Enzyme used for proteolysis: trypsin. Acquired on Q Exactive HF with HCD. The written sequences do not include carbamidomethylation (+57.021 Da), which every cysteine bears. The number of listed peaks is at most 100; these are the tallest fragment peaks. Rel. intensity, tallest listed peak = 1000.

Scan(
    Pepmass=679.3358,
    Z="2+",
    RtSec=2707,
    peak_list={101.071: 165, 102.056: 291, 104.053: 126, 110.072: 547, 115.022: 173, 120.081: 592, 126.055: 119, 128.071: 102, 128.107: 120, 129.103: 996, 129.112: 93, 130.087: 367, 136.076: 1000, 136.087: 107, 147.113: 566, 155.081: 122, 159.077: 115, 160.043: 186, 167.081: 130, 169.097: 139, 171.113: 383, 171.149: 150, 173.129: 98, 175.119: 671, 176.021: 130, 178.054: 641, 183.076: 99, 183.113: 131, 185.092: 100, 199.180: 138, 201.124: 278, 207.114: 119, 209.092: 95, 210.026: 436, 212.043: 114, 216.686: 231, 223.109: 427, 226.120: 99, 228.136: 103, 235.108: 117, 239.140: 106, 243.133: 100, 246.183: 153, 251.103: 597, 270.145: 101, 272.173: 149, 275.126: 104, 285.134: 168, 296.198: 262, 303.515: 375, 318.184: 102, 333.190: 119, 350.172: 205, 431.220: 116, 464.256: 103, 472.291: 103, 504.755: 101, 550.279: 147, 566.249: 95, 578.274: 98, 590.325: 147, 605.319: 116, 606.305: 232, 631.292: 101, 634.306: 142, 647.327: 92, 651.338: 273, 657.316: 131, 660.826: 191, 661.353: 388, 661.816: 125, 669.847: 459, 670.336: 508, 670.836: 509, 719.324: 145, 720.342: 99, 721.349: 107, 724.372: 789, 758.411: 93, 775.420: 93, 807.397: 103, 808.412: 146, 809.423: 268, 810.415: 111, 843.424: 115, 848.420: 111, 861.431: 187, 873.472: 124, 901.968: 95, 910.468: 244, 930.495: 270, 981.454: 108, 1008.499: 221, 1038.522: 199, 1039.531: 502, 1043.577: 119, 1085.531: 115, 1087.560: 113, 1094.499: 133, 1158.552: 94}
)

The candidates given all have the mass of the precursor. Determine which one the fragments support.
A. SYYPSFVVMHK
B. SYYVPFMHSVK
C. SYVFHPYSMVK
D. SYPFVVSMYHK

Choose C, SYVFHPYSMVK. Matched b and y ions stand at 2 for A, 3 for B, 12 for C and 3 for D.

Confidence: firm, 99%
Identified fragments: imm. M at 104.053, imm. H at 110.072, imm. F at 120.081, y1-H2O at 129.103, y1-NH3 at 130.087, imm. Y at 136.076, y1 at 147.113, a2 at 223.109, y2 at 246.183, b2 at 251.103, b3 at 350.172, y7²⁺ at 431.220, y4 at 464.256, y8²⁺ at 504.755, a5 at 606.305, b5 at 634.306, p-H2O²⁺ at 670.336, p-H2O²⁺+i at 670.836, y6 at 724.372, y7-H2O at 843.424, y7 at 861.431, b8 at 981.454, y8 at 1008.499